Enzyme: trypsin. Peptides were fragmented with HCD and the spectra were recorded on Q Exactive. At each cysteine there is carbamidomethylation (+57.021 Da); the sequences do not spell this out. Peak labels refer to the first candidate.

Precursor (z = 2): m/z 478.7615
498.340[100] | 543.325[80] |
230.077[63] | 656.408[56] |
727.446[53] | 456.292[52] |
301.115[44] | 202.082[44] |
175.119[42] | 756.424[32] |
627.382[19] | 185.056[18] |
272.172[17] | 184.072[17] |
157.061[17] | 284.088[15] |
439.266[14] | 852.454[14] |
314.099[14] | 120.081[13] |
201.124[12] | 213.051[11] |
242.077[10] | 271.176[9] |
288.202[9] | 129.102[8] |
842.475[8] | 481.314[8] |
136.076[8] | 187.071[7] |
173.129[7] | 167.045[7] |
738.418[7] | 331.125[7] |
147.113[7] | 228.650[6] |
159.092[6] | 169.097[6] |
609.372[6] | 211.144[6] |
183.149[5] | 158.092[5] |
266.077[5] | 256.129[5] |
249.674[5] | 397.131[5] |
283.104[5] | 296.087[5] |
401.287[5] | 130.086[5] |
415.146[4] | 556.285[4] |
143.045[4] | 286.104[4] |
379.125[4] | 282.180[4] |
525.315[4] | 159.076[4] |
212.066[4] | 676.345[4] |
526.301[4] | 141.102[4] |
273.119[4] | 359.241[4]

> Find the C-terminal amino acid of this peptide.
R, arginine.

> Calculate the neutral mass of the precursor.
Neutral mass: 955.508 Da; formula: (m/z − 1.00728) × 2.

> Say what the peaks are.
y1 +R at 175.119 | y2 +I at 288.202 | y3 +A at 359.241 | y4 +P at 456.292 | y4++ at 228.650 | y5 +S at 543.325 | y6 +L at 656.408 | y7 +A at 727.446 | y8 +D at 842.475 | b2 +ND at 230.077 | b3 +A at 301.115 | y1-NH3 at 158.092 | y2-NH3 at 271.176 | y4-NH3 at 439.266 | y5-H2O at 525.315 | y5-NH3 at 526.301 | b2-H2O at 212.066 | b2-NH3 at 213.051 | b3-H2O at 283.104 | b3-NH3 at 284.088 | a2 at 202.082 | a3 at 273.119 | int. PA-CO at 141.102 | int. DA-CO at 159.076 | int. PA at 169.097 | int. LS-CO at 173.129 | int. DA at 187.071 | int. LS at 201.124 | int. SPA at 256.129 | int. PAI at 282.180

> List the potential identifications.
  NDALSPAIR | 99%

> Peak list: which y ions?
y1, y2, y3, y4, y5, y6, y7 and y8.